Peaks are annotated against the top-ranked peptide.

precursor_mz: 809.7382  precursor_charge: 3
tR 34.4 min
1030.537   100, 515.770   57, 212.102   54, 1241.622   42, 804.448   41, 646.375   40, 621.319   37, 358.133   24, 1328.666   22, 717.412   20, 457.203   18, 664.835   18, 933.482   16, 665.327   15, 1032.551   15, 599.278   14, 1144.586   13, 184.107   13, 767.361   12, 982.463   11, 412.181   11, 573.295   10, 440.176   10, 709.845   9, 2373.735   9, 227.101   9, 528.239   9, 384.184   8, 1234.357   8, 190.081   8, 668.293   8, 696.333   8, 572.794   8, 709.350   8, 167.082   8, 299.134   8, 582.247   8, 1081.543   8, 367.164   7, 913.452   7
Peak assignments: 646.375: y6, 717.412: y7 +A, 804.448: y8 +S, 933.482: y9 +E, 1030.537: y10 +P, 515.770: y10++, 1144.586: y11 +N, 572.794: y11++, 1241.622: y12 +P, 621.319: y12++, 1328.666: y13 +S, 664.835: y13++, 358.133: b4, 457.203: b5 +V, 528.239: b6 +A, 599.278: b7 +A, 440.176: b5-NH3, 582.247: b7-NH3, 668.293: b8-H2O, 767.361: b9-H2O, 982.463: b11-H2O, 184.107: internal PN-CO, 212.102: internal PN, 227.101: internal PE, 299.134: internal SPN, 573.295: y11++ isotope
Proposed sequence: DGQGVAASVQSVSPNPESAPTTTVK
Confidence in the match: 0.99
Other possibilities: n/a
Modifications: none
Molecular formula: C101H167N29O40
Precursor mass error: +0.1 ppm
Matched intensity: 83%
Protein: SGS domain-containing protein (CELE_D1054.3, Q18949)

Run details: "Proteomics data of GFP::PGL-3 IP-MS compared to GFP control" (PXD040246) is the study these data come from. The sample was sourced from Caenorhabditis elegans. Sample conditions: material: embryos; treatment: heat stress (26 °C); extract: GFP-Trap immunoprecipitation. The protein sample was treated with trypsin for digestion. MS instrument: Orbitrap Exploris 480 | fragmentation: HCD.